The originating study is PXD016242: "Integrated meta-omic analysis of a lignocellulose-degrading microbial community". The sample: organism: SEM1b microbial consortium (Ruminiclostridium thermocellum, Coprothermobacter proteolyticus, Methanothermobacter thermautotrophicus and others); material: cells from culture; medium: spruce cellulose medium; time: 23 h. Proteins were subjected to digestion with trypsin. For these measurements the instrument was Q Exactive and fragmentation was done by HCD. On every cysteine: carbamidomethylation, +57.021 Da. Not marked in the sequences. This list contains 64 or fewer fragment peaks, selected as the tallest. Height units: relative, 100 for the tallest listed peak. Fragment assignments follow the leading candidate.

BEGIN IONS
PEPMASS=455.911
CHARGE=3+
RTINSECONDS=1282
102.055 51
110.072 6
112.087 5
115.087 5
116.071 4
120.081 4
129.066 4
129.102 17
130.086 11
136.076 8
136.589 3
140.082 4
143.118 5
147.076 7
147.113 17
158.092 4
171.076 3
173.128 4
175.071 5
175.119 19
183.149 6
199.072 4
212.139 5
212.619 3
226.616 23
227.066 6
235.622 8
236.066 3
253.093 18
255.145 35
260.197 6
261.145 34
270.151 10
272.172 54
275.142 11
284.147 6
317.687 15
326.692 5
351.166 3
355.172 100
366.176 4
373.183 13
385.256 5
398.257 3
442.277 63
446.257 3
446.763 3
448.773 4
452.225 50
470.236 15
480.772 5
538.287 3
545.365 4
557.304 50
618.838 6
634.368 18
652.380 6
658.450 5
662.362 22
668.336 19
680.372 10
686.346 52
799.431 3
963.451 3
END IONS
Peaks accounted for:
- 175.119: y1
- 272.172: y2
- 136.589: y2^2
- 385.256: y3
- 442.277: y4
- 557.304: y5
- 686.346: y6
- 799.431: y7
- 618.838: y11^2
- 373.183: b3
- 470.236: b4
- 235.622: b4^2
- 284.147: b5^2
- 680.372: b6
- 158.092: y1-NH3
- 255.145: y2-NH3
- 270.151: y5-H2O^2
- 668.336: y6-H2O
- 199.072: b2-H2O
- 355.172: b3-H2O
- 452.225: b4-H2O
- 226.616: b4-H2O^2
- 275.142: b5-H2O^2
- 662.362: b6-H2O
- 963.451: b9-H2O
- 102.055: a1
- 652.380: a6
- 112.087: Imm-R-NH3
Sequence: ESRPPIEDGLPR
Confidence in the match: 99%
Close rivals: none
Elemental formula: C58H96N18O20
Monoisotopic mass: 1364.7048 Da
Intensity explained: 72%
Cleavages seen: 10 of 11
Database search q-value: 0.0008
Species: Acetivibrio thermocellus
Order taken from the database: S2-R3